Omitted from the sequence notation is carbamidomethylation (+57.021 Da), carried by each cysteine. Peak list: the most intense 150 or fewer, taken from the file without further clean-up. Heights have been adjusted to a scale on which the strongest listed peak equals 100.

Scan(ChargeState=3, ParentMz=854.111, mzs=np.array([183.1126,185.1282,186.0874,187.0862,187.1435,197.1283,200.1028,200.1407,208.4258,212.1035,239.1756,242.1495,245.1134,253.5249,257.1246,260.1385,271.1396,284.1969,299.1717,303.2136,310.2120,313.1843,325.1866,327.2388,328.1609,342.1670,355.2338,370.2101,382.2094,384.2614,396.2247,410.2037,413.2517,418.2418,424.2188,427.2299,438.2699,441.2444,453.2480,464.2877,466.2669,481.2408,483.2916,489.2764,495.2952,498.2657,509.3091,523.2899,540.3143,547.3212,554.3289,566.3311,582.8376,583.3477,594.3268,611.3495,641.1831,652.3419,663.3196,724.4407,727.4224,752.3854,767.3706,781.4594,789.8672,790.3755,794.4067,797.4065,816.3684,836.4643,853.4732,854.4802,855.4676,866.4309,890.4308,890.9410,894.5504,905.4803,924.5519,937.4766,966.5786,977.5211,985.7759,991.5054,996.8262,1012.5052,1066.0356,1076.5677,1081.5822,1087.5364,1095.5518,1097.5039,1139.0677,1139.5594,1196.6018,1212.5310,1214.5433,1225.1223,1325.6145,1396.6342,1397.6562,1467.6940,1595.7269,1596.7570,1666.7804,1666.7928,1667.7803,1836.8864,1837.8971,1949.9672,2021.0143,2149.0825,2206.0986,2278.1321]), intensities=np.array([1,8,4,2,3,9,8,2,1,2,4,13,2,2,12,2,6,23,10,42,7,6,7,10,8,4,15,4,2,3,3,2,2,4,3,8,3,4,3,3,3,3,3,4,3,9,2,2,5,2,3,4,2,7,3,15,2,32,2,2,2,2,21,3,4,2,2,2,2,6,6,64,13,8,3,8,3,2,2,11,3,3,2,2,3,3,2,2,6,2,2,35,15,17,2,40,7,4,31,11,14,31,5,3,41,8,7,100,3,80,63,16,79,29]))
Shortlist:
  IGIAGQALGIAQAALDCAVDYADKR - 0.99
Matched intensity: 72% | Bonds covered: 22 of 24 | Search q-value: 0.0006 | Organism: Nematostella vectensis
Annotation:
303.2136 y2 +KR
418.2418 y3 +D
489.2764 y4 +A
652.3419 y5 +Y
767.3706 y6 +D
866.4309 y7 +V
937.4766 y8 +A
1097.5039 y9 +C
1212.5310 y10 +D
1325.6145 y11 +L
663.3196 y11²⁺
1396.6342 y12 +A
1467.6940 y13 +A
1595.7269 y14 +Q
1666.7804 y15 +A
890.4308 y16²⁺ +I
1836.8864 y17 +G
1949.9672 y18 +L
2021.0143 y19 +A
2149.0825 y20 +Q
2206.0986 y21 +G
1139.0677 y22²⁺ +A
797.4065 y23³⁺ +I
284.1969 b3 +IGI
355.2338 b4 +A
540.3143 b6 +GQ
611.3495 b7 +A
724.4407 b8 +L
781.4594 b9 +G
894.5504 b10 +I
789.8672 y14-NH3²⁺
1066.0356 y20-H2O²⁺
523.2899 b6-NH3
594.3268 b7-NH3
327.2388 a4
185.1282 internal IA
186.0874 internal GQ
200.1028 internal QA
242.1495 internal GIA
257.1246 internal AGQ
271.1396 internal AQA
299.1717 internal GIAG
313.1843 internal QAL
328.1609 internal AGQA
370.2101 internal IAGQ
790.3755 y14-NH3²⁺ isotope
1139.5594 y22²⁺ isotope
1667.7803 y15 isotope
1837.8971 y17 isotope

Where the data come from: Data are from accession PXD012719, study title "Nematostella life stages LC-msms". The sample comes from Nematostella vectensis. Protease used: trypsin. Recorded on Q Exactive. The software merged each recognised isotope cluster into one peak at charge 1.